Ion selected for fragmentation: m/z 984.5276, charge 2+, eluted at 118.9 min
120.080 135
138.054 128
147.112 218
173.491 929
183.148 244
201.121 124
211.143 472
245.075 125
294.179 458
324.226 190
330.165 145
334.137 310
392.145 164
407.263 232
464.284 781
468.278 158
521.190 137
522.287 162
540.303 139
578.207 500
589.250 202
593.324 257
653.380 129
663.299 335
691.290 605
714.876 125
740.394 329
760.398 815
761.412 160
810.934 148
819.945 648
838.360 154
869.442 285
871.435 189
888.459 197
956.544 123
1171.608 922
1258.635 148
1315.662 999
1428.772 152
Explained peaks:
y1	147.112
y7	760.398
y8	888.459
y11	1171.608
y12	1258.635
y13	1315.662
y14²⁺	714.876
y16²⁺	819.945
b3	330.165
b5	540.303
b6	653.380
y8-NH3	871.435
y16-H2O²⁺	810.934
b5-H2O	522.287
a2	201.121
internal-PL-CO	183.148
internal-PL	211.143
internal-PLI	324.226
internal-PLIGS	468.278
Peptide matches:
  EVTPLIGSPSVQPSC(+57.02)GVIK (confidence 0.90)
Mods: carbamidomethylation on C15; Chemical formula: C86H146N22O28S; Theoretical neutral mass: 1967.0398 Da; Intensity explained: 49%; Bonds covered: 8 of 18; Source protein: Proline-serine-threonine phosphatase-interacting protein 1 (Pstpip1, A0A0R4J0P5); Protein positions: 291-309; Observed mass: 1967.041 Da

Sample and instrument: The sample was taken from Mus musculus. The peptides come from proteins digested with trypsin. Peptides were fragmented with HCD and the spectra were recorded on Orbitrap Fusion Lumos.